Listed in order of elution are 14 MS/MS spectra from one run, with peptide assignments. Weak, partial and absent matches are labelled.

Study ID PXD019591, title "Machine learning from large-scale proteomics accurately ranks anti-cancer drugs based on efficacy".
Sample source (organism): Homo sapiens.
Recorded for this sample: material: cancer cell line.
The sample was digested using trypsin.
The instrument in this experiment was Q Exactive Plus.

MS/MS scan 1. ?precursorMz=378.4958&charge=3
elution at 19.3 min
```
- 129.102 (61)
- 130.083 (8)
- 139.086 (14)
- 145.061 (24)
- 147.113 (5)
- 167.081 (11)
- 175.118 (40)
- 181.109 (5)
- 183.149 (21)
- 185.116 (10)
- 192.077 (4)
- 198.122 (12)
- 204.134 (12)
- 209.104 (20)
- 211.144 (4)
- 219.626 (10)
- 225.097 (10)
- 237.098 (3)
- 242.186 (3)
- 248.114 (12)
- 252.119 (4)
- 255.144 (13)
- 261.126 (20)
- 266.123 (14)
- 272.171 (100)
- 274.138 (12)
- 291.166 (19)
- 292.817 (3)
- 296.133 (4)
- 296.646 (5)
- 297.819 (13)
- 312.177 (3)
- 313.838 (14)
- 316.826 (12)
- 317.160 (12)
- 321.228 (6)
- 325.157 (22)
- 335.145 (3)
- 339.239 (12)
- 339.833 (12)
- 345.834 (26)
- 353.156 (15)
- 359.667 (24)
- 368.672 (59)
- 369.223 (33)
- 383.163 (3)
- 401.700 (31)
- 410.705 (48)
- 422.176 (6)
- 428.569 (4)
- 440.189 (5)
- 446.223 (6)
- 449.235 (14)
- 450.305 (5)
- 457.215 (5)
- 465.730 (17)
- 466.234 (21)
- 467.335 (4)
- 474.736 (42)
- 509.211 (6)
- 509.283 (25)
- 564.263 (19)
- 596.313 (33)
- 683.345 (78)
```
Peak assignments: [(145.061, "b2"), (175.118, "y1"), (181.109, "internal AH-CO"), (185.116, "y3²⁺"), (209.104, "internal AH"), (219.626, "y4-H3PO4²⁺"), (225.097, "internal HS"), (255.144, "y2-NH3"), (266.123, "internal GAH"), (272.171, "y2"), (296.133, "internal AHS"), (335.145, "b4-H2O"), (345.834, "precursor-H3PO4³⁺"), (353.156, "b4"), (369.223, "y3"), (383.163, "internal AHSS"), (410.705, "y8-H3PO4²⁺"), (422.176, "b5-H2O"), (440.189, "b5"), (446.223, "y9-H3PO4²⁺"), (474.736, "y10-H3PO4²⁺"), (509.211, "b6-H2O"), (509.283, "y5-H3PO4"), (596.313, "y6-H3PO4"), (683.345, "y7-H3PO4")]
Best hit: SGAHSSAS(ph)PPR
Estimated probability: 0.98
Calculated monoisotopic mass: 1132.4663 Da
Mass error: -0.6 ppm
Precursor neutral mass: 1132.466 Da

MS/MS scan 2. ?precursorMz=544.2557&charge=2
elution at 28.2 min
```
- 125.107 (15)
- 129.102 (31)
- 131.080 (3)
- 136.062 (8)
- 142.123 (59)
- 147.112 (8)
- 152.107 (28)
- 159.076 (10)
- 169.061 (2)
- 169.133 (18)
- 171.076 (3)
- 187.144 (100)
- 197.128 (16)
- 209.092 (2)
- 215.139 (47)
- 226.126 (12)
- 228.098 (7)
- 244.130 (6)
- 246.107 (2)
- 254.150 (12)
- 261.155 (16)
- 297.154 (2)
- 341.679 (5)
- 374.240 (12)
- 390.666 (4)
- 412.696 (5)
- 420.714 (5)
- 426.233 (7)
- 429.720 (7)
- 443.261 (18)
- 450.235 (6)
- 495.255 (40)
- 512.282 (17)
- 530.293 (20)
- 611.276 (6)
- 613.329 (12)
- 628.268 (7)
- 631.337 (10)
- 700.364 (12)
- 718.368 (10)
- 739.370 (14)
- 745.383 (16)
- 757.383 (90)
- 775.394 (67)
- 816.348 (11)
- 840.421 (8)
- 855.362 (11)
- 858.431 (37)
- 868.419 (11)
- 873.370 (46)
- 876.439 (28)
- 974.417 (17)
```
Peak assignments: [(129.102, "y1-H2O"), (131.080, "internal TG-CO"), (147.112, "y1"), (159.076, "internal TG"), (187.144, "a2"), (197.128, "b2-H2O"), (215.139, "b2"), (228.098, "internal TGS-H2O"), (244.130, "y2-NH3"), (246.107, "internal TGS"), (254.150, "b3-H2O"), (261.155, "y2"), (374.240, "y3"), (443.261, "y4-H3PO4"), (530.293, "y5-H3PO4"), (628.268, "y5"), (631.337, "y6-H3PO4"), (718.368, "y7-H3PO4"), (775.394, "y8-H3PO4"), (816.348, "y7"), (855.362, "y8-H2O"), (873.370, "y8"), (876.439, "y9-H3PO4"), (974.417, "y9")]
Best hit: LTGSTSS(ph)LNK
Estimated probability: 0.80
Competing matches: LTGSTS(ph)SLNK - 0.15
Precursor neutral mass: 1086.497 Da

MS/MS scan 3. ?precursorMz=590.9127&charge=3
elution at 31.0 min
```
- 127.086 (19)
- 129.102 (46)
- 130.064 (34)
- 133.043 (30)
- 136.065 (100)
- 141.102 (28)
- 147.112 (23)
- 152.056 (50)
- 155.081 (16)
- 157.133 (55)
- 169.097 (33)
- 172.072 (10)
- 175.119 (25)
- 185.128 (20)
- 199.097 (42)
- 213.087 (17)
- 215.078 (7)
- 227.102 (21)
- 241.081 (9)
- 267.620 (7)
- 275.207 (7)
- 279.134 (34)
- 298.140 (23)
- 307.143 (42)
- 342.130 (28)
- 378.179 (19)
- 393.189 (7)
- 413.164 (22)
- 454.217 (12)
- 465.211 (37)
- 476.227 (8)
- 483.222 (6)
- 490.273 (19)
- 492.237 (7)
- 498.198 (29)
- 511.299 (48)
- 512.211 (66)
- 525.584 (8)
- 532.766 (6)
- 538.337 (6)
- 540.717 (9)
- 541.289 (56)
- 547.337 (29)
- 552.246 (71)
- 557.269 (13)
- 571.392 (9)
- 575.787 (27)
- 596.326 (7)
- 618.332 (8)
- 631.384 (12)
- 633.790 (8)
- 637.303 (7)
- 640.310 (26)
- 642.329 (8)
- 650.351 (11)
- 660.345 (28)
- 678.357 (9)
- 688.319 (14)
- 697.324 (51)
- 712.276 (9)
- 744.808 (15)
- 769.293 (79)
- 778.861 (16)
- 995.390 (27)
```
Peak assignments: [(129.102, "y1-H2O"), (133.043, "immonium C(cam)"), (147.112, "y1"), (157.133, "a2"), (185.128, "b2"), (267.620, "y5-H2O²⁺"), (307.143, "y2"), (378.179, "y3"), (465.211, "y4"), (490.273, "b5-H3PO4"), (498.198, "y9²⁺"), (552.246, "y5"), (678.357, "b7-H3PO4"), (712.276, "y6"), (744.808, "y14-H3PO4²⁺"), (769.293, "y7"), (995.390, "y9")]
Best hit: AIS(ph)VHSTPEGC(cam)SSAC(cam)K
Estimated probability: 0.60
Competing matches: AISVHST(ph)PEGC(cam)SSAC(cam)K - 0.25; AISVHS(ph)TPEGC(cam)SSAC(cam)K - 0.10
Precursor neutral mass: 1769.716 Da

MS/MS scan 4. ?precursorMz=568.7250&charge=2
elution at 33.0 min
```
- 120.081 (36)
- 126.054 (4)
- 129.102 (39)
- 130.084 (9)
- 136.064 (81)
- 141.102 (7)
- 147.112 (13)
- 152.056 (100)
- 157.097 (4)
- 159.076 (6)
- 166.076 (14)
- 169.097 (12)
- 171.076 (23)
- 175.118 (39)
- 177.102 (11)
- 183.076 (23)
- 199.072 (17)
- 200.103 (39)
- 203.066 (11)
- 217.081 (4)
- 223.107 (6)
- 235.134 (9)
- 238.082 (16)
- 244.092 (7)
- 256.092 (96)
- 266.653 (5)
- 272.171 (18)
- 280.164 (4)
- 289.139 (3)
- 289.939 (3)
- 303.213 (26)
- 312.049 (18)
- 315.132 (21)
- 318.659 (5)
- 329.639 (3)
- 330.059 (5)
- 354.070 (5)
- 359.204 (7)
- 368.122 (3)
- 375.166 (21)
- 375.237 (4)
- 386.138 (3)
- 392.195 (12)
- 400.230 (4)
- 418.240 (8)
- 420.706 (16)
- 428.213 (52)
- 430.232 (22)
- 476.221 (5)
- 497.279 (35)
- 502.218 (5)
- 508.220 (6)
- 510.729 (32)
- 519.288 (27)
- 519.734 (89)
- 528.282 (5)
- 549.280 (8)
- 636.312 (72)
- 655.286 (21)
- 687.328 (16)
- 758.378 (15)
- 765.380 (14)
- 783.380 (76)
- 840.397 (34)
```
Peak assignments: [(120.081, "immonium F"), (129.102, "y1-H2O"), (130.084, "y1-NH3"), (147.112, "y1"), (199.072, "b2-H3PO4"), (256.092, "b3-H3PO4"), (303.213, "y2"), (318.659, "y5²⁺"), (354.070, "b3"), (392.195, "y6²⁺"), (400.230, "y3-H2O"), (418.240, "y3"), (420.706, "y7²⁺"), (476.221, "y8-H2O²⁺"), (519.734, "precursor-H3PO4²⁺"), (549.280, "y4"), (636.312, "y5"), (783.380, "y6"), (840.397, "y7")]
Best hit: S(ph)EGFSMDRK
Estimated probability: 0.99
Calculated monoisotopic mass: 1135.4369 Da
Mass error: -1.3 ppm
Precursor neutral mass: 1135.435 Da

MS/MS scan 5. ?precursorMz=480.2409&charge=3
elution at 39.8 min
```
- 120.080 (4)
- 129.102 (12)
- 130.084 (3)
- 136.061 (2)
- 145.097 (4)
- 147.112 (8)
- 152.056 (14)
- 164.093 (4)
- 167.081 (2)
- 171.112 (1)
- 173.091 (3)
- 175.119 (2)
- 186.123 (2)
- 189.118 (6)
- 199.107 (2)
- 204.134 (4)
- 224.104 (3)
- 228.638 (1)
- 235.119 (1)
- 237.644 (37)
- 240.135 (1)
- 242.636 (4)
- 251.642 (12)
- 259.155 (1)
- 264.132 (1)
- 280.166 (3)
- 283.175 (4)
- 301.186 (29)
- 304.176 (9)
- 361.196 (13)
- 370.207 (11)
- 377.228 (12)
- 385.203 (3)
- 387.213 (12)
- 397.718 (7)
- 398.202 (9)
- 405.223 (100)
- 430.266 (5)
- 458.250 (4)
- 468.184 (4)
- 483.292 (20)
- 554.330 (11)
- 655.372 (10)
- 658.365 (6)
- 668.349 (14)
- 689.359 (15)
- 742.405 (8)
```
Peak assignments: [(120.080, "immonium F"), (129.102, "y1-H2O"), (130.084, "y1-NH3"), (145.097, "internal TA-CO"), (147.112, "y1"), (171.112, "internal TP-CO"), (173.091, "internal TA"), (186.123, "y2-H2O"), (199.107, "internal TP"), (204.134, "y2"), (242.636, "b4-H2O²⁺"), (251.642, "b4²⁺"), (283.175, "y3-H2O"), (301.186, "y3"), (304.176, "b2"), (370.207, "y4-H3PO4"), (377.228, "a3"), (385.203, "b7-H2O²⁺"), (387.213, "b3-H2O"), (405.223, "b3"), (468.184, "y4"), (483.292, "y5-H3PO4"), (554.330, "y6-H3PO4"), (655.372, "y7-H3PO4"), (668.349, "b6-H2O"), (742.405, "y8-H3PO4")]
Best hit: RFTPPSTALS(ph)PGK
Estimated probability: 0.99
Calculated monoisotopic mass: 1437.7017 Da
Mass error: -0.6 ppm
Precursor neutral mass: 1437.701 Da

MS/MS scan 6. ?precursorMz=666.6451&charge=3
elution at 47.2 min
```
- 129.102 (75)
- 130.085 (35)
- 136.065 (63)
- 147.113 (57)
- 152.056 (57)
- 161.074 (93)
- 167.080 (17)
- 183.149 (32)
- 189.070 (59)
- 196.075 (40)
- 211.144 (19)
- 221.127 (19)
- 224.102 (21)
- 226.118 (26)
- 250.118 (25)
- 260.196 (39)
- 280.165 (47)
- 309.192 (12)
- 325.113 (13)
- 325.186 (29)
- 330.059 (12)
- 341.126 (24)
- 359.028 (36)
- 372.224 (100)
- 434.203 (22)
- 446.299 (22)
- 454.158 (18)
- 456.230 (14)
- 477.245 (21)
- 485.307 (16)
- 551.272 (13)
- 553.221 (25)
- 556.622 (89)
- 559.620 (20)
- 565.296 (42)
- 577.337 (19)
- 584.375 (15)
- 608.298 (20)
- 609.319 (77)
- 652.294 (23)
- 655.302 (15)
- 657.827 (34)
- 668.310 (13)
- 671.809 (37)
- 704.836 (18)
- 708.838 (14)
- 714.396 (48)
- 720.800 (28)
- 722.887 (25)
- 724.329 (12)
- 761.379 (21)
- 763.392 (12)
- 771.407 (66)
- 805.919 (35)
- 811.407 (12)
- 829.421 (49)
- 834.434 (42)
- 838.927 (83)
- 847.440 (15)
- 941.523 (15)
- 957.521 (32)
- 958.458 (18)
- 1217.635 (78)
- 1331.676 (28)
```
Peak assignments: [(129.102, "y1-H2O"), (130.085, "y1-NH3"), (147.113, "y1"), (161.074, "a2"), (189.070, "b2"), (260.196, "y2"), (280.165, "y5-H2O²⁺"), (325.186, "internal PIN"), (446.299, "y4"), (577.337, "y5"), (609.319, "y10²⁺"), (657.827, "y11-NH3²⁺"), (714.396, "y6"), (722.887, "y12²⁺"), (771.407, "y13²⁺"), (805.919, "y14-H3PO4²⁺"), (811.407, "y7-H2O"), (829.421, "y7"), (957.521, "y8"), (1217.635, "y10"), (1331.676, "y11")]
Best hit: GMTS(ph)PINPYKDHMSVLK
Estimated probability: 0.98
Calculated monoisotopic mass: 1996.9152 Da
Mass error: -0.9 ppm
Precursor neutral mass: 1996.913 Da

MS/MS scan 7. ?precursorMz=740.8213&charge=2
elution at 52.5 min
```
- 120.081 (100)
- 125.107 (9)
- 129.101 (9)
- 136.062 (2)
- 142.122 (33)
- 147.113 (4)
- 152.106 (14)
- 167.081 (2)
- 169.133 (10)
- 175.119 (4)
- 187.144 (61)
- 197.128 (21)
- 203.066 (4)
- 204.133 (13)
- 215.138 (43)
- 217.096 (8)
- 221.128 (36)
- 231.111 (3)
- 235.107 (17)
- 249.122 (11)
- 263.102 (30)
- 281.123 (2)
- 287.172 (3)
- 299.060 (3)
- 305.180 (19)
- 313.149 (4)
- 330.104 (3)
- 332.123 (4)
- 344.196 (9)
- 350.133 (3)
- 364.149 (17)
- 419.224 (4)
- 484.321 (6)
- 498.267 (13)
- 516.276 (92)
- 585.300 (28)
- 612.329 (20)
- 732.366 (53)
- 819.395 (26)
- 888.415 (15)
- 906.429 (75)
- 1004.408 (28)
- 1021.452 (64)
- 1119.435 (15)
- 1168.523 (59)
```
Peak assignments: [(120.081, "immonium F"), (129.101, "y1-H2O"), (147.113, "y1"), (187.144, "a2"), (197.128, "b2-H2O"), (203.066, "internal DS"), (204.133, "y2"), (215.138, "b2"), (217.096, "internal SF-H2O"), (221.128, "internal TF-CO"), (231.111, "internal TF-H2O"), (235.107, "internal SF"), (249.122, "internal TF"), (263.102, "internal FD"), (287.172, "y3-H2O"), (305.180, "y3"), (313.149, "internal PNT"), (332.123, "internal FDS-H2O"), (344.196, "b3-H2O"), (350.133, "internal FDS"), (364.149, "internal TFD"), (419.224, "y4"), (498.267, "y5-H2O"), (516.276, "y5"), (585.300, "y6-H3PO4"), (732.366, "y7-H3PO4"), (819.395, "y8-H3PO4"), (906.429, "y9-H3PO4"), (1004.408, "y9"), (1021.452, "y10-H3PO4"), (1119.435, "y10"), (1168.523, "y11-H3PO4")]
Best hit: LTFDSSFS(ph)PNTGK
Estimated probability: 0.99
Calculated monoisotopic mass: 1479.6283 Da
Mass error: -0.2 ppm
Precursor neutral mass: 1479.628 Da

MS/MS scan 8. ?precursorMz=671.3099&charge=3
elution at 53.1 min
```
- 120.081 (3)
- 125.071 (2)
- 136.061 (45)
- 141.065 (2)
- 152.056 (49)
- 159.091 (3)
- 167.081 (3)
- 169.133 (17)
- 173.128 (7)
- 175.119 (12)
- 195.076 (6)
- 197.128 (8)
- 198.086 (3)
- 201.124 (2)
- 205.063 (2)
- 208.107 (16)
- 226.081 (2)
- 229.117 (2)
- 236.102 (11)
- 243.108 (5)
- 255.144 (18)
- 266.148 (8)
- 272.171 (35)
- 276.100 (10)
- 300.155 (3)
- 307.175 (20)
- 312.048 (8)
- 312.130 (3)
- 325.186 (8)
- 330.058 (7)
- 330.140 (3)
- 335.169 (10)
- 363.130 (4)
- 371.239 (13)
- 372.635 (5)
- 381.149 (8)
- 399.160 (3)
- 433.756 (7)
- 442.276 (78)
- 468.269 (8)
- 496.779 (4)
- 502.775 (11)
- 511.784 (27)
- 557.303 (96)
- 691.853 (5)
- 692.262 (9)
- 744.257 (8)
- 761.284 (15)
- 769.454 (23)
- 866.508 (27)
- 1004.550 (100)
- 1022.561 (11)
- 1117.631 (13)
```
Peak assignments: [(169.133, "internal PV-CO"), (173.128, "internal SI-CO"), (175.119, "y1"), (197.128, "internal PV"), (201.124, "internal SI"), (205.063, "internal GM(ox)"), (229.117, "internal LD"), (243.108, "internal NQ"), (255.144, "y2-NH3"), (272.171, "y2"), (276.100, "b3"), (300.155, "internal LDA"), (312.130, "internal SNQ-H2O"), (330.140, "internal SNQ"), (363.130, "b4"), (371.239, "y3"), (433.756, "y8²⁺"), (442.276, "y4"), (468.269, "y9-H3PO4²⁺"), (511.784, "y10-H3PO4²⁺"), (557.303, "y5"), (692.262, "b7"), (761.284, "b8-H2O"), (769.454, "y7"), (866.508, "y8"), (1022.561, "y10-H3PO4")]
Best hit: AGM(ox)SSNQSISS(ph)PVLDAVPR
Estimated probability: 0.90
Competing matches: AGM(ox)SSNQSIS(ph)SPVLDAVPR - 0.05
Calculated monoisotopic mass: 2010.9082 Da
Mass error: -0.1 ppm
Precursor neutral mass: 2010.908 Da

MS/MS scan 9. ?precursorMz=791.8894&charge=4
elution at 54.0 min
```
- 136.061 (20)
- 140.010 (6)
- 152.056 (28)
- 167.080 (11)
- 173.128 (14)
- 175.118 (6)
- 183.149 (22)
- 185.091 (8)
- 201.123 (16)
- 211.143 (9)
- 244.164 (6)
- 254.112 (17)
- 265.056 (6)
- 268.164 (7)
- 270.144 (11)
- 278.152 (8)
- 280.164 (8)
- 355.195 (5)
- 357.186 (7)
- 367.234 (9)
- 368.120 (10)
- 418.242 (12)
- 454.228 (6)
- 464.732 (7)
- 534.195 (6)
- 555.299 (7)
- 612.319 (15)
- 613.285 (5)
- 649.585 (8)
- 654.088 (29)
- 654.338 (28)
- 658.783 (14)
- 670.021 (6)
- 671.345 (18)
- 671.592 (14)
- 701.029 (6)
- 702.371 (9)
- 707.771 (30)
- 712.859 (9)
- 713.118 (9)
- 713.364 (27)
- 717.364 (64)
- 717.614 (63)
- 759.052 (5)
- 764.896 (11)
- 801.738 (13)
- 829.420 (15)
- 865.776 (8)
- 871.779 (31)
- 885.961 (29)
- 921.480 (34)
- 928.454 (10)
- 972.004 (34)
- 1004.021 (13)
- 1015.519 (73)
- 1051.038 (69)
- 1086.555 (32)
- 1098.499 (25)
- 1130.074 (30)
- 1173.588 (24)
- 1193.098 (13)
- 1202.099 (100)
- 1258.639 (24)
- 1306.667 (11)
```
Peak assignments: [(167.080, "internal PS-H2O"), (173.128, "a2"), (175.118, "y1"), (183.149, "internal PL-CO"), (185.091, "internal PS"), (201.123, "b2"), (211.143, "internal PL"), (265.056, "internal S(ph)P"), (268.164, "internal PLG"), (270.144, "b3-H3PO4"), (278.152, "y5²⁺"), (355.195, "internal SPLG"), (357.186, "y7²⁺"), (368.120, "b3"), (418.242, "y4"), (454.228, "b5-H3PO4"), (464.732, "y9²⁺"), (534.195, "b5-H2O"), (555.299, "y5"), (612.319, "y6"), (701.029, "y20³⁺"), (713.364, "y7"), (764.896, "y14²⁺"), (801.738, "y24³⁺"), (829.420, "y15²⁺"), (871.779, "y26³⁺"), (885.961, "y16²⁺"), (921.480, "y17²⁺"), (928.454, "y9"), (972.004, "y18²⁺"), (1015.519, "y19²⁺"), (1051.038, "y20²⁺"), (1086.555, "y21²⁺"), (1130.074, "y22²⁺"), (1173.588, "y23²⁺"), (1193.098, "y24-H2O²⁺"), (1202.099, "y24²⁺"), (1258.639, "y25²⁺")]
Best hit: SLS(ph)PSPLGSSAASTALERPSFLSQTGHGVSR
Estimated probability: 0.95
Calculated monoisotopic mass: 3163.5299 Da
Mass error: -0.5 ppm
Precursor neutral mass: 3163.528 Da

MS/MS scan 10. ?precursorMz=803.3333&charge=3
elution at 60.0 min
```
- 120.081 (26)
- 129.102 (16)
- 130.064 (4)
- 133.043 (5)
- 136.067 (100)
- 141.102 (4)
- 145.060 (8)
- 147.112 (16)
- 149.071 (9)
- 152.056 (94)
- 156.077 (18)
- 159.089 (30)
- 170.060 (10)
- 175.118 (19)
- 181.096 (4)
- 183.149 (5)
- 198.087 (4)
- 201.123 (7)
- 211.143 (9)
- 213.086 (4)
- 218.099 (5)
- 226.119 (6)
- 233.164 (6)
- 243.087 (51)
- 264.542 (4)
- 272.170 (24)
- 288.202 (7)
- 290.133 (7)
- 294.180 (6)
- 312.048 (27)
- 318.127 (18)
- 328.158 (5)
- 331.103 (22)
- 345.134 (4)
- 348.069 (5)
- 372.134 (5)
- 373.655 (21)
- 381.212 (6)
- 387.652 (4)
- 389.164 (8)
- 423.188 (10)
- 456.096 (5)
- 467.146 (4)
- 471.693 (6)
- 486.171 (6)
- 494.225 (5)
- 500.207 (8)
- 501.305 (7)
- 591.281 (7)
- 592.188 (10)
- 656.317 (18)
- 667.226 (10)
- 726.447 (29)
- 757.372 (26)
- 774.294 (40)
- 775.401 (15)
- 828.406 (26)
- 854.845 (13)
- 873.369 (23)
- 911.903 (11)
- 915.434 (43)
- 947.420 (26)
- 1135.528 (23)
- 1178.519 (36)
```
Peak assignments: [(120.081, "immonium F"), (129.102, "y1-H2O"), (147.112, "y1"), (290.133, "internal TST"), (294.180, "y2"), (381.212, "y3"), (387.652, "b7-H3PO4²⁺"), (423.188, "internal YSAT"), (486.171, "b8²⁺"), (494.225, "b5-H3PO4"), (592.188, "b5"), (656.317, "y6"), (757.372, "y7"), (774.294, "b7-H3PO4"), (828.406, "y8"), (873.369, "b8-H3PO4"), (915.434, "y9"), (1135.528, "y11")]
Best hit: HGS(ph)MVS(ph)LVSGASGYSATSTSSFK
Estimated probability: 0.98
Calculated monoisotopic mass: 2406.9804 Da
Mass error: -1.0 ppm
Precursor neutral mass: 2406.978 Da

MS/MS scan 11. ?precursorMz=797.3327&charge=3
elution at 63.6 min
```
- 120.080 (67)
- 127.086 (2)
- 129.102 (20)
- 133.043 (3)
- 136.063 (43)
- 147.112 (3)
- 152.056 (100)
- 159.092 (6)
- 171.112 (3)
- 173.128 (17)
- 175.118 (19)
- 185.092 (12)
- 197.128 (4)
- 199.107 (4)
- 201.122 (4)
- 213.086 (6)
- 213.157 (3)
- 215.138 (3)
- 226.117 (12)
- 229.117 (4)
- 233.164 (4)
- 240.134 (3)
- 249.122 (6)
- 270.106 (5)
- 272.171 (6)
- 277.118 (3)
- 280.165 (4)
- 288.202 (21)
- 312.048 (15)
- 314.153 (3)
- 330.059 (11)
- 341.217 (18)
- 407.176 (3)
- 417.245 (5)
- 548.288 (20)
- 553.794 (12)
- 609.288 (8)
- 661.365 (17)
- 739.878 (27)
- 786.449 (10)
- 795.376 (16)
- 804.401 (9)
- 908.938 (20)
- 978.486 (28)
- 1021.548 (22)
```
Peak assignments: [(120.080, "immonium F"), (175.118, "y1"), (213.086, "b2-H2O"), (288.202, "y2"), (417.245, "y3"), (548.288, "y4"), (553.794, "y9²⁺"), (661.365, "y5"), (739.878, "y13²⁺"), (804.401, "y14²⁺"), (978.486, "y8")]
Best hit: ETFS(ph)S(ph)AEGTVDKDTTIMELR
Estimated probability: 0.35
Competing matches: ET(ph)FS(ph)SAEGTVDKDTTIMELR - 0.25; ET(ph)FSS(ph)AEGTVDKDTTIMELR - 0.25
Precursor neutral mass: 2388.976 Da

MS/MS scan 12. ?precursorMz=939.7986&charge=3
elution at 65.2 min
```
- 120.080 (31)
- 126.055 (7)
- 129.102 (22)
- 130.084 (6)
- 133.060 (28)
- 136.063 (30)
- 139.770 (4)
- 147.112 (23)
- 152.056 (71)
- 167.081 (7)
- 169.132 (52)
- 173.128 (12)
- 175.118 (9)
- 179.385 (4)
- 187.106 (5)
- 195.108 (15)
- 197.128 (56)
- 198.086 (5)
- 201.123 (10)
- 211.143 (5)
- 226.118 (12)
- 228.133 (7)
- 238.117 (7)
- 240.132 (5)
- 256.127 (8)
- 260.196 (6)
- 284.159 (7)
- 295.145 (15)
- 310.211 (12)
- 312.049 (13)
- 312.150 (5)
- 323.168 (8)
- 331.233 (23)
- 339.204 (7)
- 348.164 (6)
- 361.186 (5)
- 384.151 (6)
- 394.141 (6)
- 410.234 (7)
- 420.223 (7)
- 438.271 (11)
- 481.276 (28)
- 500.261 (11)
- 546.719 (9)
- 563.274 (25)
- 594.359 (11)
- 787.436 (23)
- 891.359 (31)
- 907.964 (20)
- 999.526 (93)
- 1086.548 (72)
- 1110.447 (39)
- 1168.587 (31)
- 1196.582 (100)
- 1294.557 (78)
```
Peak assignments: [(129.102, "y1-H2O"), (130.084, "y1-NH3"), (147.112, "y1"), (169.132, "internal PV-CO"), (197.128, "internal PV"), (228.133, "internal NL"), (260.196, "y2"), (310.211, "internal PVL"), (331.233, "y3"), (384.151, "internal PDGN"), (438.271, "internal PVLQ"), (500.261, "y9²⁺"), (546.719, "b9-H2O²⁺"), (563.274, "b10-H3PO4²⁺"), (787.436, "y7"), (999.526, "y9"), (1086.548, "y10"), (1110.447, "b9"), (1196.582, "b11-H3PO4"), (1294.557, "b11")]
Best hit: S(ph)VDRLDETNLAPVLQSPDGNWVALK
Estimated probability: 0.50
Competing matches: SVDRLDET(ph)NLAPVLQSPDGNWVALK - 0.40
Precursor neutral mass: 2816.374 Da

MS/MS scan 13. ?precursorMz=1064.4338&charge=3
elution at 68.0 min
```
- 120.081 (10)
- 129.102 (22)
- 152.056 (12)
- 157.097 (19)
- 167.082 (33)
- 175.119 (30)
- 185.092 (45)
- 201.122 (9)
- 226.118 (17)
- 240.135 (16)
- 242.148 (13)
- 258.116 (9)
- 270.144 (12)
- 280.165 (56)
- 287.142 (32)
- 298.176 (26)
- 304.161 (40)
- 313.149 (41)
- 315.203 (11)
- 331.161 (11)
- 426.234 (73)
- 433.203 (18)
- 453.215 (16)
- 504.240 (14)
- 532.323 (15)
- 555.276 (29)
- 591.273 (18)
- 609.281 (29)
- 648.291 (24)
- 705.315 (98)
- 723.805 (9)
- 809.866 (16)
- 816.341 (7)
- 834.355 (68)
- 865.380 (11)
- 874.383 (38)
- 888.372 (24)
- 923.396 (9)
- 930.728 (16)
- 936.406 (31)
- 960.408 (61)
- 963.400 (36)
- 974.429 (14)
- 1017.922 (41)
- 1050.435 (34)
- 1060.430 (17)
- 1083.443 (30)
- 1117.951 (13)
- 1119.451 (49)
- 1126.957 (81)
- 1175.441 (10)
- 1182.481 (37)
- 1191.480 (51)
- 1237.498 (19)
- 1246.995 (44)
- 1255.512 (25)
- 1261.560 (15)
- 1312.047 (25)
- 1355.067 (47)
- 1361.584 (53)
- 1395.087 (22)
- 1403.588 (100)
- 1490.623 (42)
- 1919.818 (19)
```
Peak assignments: [(157.097, "internal PS-CO"), (167.082, "internal PS-H2O"), (175.119, "y1"), (185.092, "internal PS"), (201.122, "internal SL"), (242.148, "internal LQ"), (280.165, "internal LPS-H2O"), (287.142, "b2"), (298.176, "internal LPS"), (304.161, "y2"), (426.234, "internal PSLQ"), (433.203, "y3"), (453.215, "b4-H2O"), (504.240, "y4"), (555.276, "internal PSLQE"), (591.273, "y5"), (648.291, "y6"), (705.315, "y7"), (809.866, "y15-H3PO4²⁺"), (816.341, "y8-H2O"), (834.355, "y8"), (874.383, "y16-H3PO4²⁺"), (960.408, "y18-H3PO4²⁺"), (963.400, "y9"), (1017.922, "y19-H3PO4²⁺"), (1050.435, "y10"), (1083.443, "y20-H3PO4²⁺"), (1119.451, "y11-H3PO4"), (1126.957, "y21-H3PO4²⁺"), (1191.480, "y22-H3PO4²⁺"), (1255.512, "y23-H3PO4²⁺"), (1312.047, "y24-H3PO4²⁺"), (1361.584, "y13-H3PO4"), (1490.623, "y14-H3PO4"), (1919.818, "y18-H3PO4")]
Best hit: (ac)-MLPSLQESMDGDEKELES(ph)SEEGGSAEER
Estimated probability: 0.95
Calculated monoisotopic mass: 3190.2843 Da
Mass error: -1.5 ppm
Precursor neutral mass: 3190.280 Da

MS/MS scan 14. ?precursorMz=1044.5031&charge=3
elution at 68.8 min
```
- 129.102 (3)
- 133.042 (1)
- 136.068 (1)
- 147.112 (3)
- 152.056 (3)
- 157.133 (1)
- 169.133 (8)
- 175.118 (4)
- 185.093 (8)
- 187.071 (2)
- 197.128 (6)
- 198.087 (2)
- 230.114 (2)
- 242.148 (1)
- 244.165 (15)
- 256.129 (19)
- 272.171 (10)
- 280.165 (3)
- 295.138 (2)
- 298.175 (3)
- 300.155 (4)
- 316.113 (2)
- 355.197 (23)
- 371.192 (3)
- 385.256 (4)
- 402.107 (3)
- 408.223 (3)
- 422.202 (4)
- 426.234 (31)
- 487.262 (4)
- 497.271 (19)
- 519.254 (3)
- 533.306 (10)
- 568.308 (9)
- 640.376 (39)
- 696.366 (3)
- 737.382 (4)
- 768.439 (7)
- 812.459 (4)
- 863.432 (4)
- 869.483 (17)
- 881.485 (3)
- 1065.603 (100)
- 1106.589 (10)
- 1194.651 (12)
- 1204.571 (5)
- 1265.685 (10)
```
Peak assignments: [(133.042, "immonium C(cam)"), (169.133, "internal PV-CO"), (175.118, "y1"), (187.071, "internal DA"), (197.128, "internal PV"), (230.114, "internal TQ"), (242.148, "internal IQ"), (256.129, "internal PAS"), (272.171, "y2"), (280.165, "internal PLS-H2O"), (298.175, "internal PLS"), (300.155, "internal ALD"), (316.113, "internal DAE"), (371.192, "b3"), (385.256, "y3"), (426.234, "internal PVTQ"), (533.306, "y10²⁺"), (640.376, "y6"), (737.382, "b7-H3PO4"), (768.439, "y7"), (869.483, "y8"), (1065.603, "y10"), (1194.651, "y11"), (1265.685, "y12")]
Best hit: EIQS(ph)PLSSIC(cam)DGSIALDAEPVTQPASLPR
Estimated probability: 0.75
Competing matches: EIQSPLS(ph)SIC(cam)DGSIALDAEPVTQPASLPR - 0.05
Precursor neutral mass: 3130.487 Da